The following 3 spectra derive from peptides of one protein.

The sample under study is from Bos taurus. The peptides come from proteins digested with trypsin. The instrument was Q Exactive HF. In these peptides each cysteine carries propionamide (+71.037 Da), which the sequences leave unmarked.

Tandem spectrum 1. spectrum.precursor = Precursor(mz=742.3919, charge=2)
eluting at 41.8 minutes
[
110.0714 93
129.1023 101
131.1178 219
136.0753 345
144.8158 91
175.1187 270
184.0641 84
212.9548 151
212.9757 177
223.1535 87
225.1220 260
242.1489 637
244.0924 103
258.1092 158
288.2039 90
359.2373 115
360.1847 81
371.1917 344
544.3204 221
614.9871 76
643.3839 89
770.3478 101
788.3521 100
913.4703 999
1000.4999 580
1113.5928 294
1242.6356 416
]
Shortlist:
  LQELSPAQEEALR | almost certain, 99%
Marked peaks: 175.1187 y1 | 225.1220 b2-17 | 242.1489 b2 | 258.1092 internal QE | 288.2039 y2 | 359.2373 y3 | 371.1917 b3 | 913.4703 y8 | 1000.4999 y9 | 1113.5928 y10 | 1242.6356 y11

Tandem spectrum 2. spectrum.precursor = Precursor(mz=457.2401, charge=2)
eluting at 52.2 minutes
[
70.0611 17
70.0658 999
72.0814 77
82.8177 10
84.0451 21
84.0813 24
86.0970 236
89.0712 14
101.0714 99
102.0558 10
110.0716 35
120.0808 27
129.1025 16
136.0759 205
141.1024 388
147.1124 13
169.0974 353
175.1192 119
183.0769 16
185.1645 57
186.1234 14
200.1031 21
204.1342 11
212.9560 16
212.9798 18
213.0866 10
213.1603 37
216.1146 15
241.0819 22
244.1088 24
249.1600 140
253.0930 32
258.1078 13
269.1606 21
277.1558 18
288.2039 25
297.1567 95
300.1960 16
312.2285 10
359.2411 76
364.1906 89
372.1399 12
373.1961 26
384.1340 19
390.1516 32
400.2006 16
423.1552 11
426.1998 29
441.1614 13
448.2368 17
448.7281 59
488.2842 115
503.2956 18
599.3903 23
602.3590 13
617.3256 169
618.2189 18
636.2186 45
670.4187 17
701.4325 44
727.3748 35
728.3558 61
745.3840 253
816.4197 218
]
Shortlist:
  PAQEEALR | almost certain, 99%
Marked peaks: 70.0658 Imm-P | 84.0451 Imm-E-18 | 86.0970 Imm-L/I | 101.0714 Imm-Q | 102.0558 Imm-E | 141.1024 a2 | 169.0974 b2 | 175.1192 y1 | 200.1031 internal AQ | 258.1078 internal QE | 269.1606 a3 | 288.2039 y2 | 297.1567 b3 | 359.2411 y3 | 364.1906 y6-18^2+ | 373.1961 y6^2+ | 400.2006 y7-17^2+ | 426.1998 b4 | 448.2368 precursor-18^2+ | 448.7281 precursor-17^2+ | 488.2842 y4 | 617.3256 y5 | 727.3748 y6-18 | 728.3558 y6-17 | 745.3840 y6 | 816.4197 y7

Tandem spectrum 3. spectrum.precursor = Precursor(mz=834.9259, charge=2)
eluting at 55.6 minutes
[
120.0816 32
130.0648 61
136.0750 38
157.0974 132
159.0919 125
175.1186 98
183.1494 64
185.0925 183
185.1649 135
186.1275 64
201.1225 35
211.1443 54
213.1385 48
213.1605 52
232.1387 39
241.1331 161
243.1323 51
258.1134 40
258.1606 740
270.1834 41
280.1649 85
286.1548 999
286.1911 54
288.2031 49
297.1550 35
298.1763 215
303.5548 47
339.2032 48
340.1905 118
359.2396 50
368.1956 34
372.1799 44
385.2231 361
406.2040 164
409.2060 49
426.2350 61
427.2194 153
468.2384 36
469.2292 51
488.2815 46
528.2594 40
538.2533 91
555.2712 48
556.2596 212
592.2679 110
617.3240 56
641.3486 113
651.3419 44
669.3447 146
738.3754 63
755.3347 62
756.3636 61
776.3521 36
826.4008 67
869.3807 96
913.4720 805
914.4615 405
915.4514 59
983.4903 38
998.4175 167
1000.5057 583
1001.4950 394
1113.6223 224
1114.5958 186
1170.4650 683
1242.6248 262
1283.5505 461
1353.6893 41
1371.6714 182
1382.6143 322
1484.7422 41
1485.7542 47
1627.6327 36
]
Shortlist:
  SPLQ(deam)ELSPAQEEALR | almost certain, 99%
Marked peaks: 157.0974 a2 | 175.1186 y1 | 185.0925 b2 | 270.1834 a3 | 280.1649 b3-18 | 288.2031 y2 | 297.1550 internal PAQ | 298.1763 b3 | 359.2396 y3 | 409.2060 b4-18 | 427.2194 b4 | 469.2292 internal PLQ(deam)E | 488.2815 y4 | 538.2533 b5-18 | 556.2596 b5 | 617.3240 y5 | 641.3486 a6 | 669.3447 b6 | 913.4720 y8 | 1000.5057 y9 | 1242.6248 y11 | 1371.6714 y12 | 1484.7422 y13 | 1485.7542 y13 isotope

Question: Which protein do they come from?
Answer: 4-hydroxy-2-oxoglutarate aldolase, mitochondrial (HOGA1, Q0P5I5).

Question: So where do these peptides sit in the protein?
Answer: SPLQELSPAQEEALR (304-318), LQELSPAQEEALR (306-318), PAQEEALR (311-318).

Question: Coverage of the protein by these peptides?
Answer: In residues: 15 of 327, or 5%.